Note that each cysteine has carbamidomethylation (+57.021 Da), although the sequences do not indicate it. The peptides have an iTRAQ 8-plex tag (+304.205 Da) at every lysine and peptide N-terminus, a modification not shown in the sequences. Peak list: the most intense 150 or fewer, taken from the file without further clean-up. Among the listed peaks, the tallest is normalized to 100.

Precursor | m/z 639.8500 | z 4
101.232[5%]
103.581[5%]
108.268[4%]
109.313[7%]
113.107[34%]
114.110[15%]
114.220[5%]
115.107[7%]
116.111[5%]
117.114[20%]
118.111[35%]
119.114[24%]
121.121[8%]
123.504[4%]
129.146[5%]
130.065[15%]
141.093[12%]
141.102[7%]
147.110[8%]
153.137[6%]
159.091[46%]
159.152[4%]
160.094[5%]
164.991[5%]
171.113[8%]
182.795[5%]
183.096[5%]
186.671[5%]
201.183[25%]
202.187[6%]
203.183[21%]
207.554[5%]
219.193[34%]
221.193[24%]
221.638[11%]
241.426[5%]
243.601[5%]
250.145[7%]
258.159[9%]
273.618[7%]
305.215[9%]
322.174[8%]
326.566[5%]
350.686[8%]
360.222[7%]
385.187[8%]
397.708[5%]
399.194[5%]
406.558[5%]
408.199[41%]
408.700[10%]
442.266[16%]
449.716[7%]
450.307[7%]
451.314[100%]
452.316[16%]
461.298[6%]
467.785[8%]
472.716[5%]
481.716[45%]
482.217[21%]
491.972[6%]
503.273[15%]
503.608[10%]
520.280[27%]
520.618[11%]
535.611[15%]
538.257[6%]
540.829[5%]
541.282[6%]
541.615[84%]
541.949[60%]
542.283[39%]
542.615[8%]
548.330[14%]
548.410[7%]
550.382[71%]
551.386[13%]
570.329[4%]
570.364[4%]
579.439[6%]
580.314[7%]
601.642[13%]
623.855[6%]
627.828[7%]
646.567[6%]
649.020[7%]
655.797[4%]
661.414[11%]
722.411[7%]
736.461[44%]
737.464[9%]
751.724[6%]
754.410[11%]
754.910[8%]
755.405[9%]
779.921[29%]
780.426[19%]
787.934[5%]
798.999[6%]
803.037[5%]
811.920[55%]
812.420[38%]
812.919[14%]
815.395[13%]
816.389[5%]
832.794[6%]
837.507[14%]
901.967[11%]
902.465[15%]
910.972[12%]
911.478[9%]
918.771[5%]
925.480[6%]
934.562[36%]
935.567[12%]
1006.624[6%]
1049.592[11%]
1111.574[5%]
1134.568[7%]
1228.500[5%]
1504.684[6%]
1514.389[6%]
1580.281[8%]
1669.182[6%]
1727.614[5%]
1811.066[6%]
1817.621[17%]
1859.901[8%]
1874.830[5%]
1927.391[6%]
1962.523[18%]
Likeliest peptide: HGGSGDM[+15.9949]LKDPTWVK (99%)
Mods: oxidation on M7; Molecular formula: C92[13C]21H182N29[15N]3O32S; Precursor error: -8.8 ppm; Explained intensity: 65%
Assignments: 113.107 tag reporter, 114.110 tag reporter, 115.107 tag reporter, 116.111 tag reporter, 117.114 tag reporter, 118.111 tag reporter, 119.114 tag reporter, 121.121 tag reporter, 159.091 Imm-W, 160.094 Imm-W isotope, 221.638 b1++, 250.145 b2++, 305.215 tag ion, 322.174 b4++, 350.686 b5++, 360.222 y3-NH3++, 385.187 internal PTW, 399.194 b6-H2O++, 408.199 b6++, 408.700 b6++ isotope, 442.266 b1, 451.314 y1, 452.316 y1 isotope, 467.785 y5++, 472.716 b7-H2O++, 481.716 b7++, 482.217 b7++ isotope, 503.273 b9+++, 503.608 b9+++ isotope, 538.257 b8++, 541.615 b10+++, 541.949 b10+++ isotope, 542.283 b10+++ 2nd isotope, 542.615 b10+++ 3rd isotope, 548.330 internal KD, 550.382 y2, 551.386 y2 isotope, 623.855 precursor-CH4SO++++, 661.414 internal LKD, 736.461 y3, 737.464 y3 isotope, 754.410 b9++, 754.910 b9++ isotope, 755.405 b9++ 2nd isotope, 811.920 b10++, 812.420 b10++ isotope, 812.919 b10++ 2nd isotope, 815.395 b6, 816.389 b6 isotope, 837.507 y4, 901.967 b12-H2O++, 902.465 b12-NH3++, 910.972 b12++, 911.478 b12++ isotope, 934.562 y5, 935.567 y5 isotope, 1049.592 y6

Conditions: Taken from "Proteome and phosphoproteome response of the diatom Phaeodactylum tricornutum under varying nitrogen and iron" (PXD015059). Origin (species): Phaeodactylum tricornutum. Conditions of this sample: material: cells; fraction: fraction 3. The peptides were measured on LTQ Orbitrap Velos.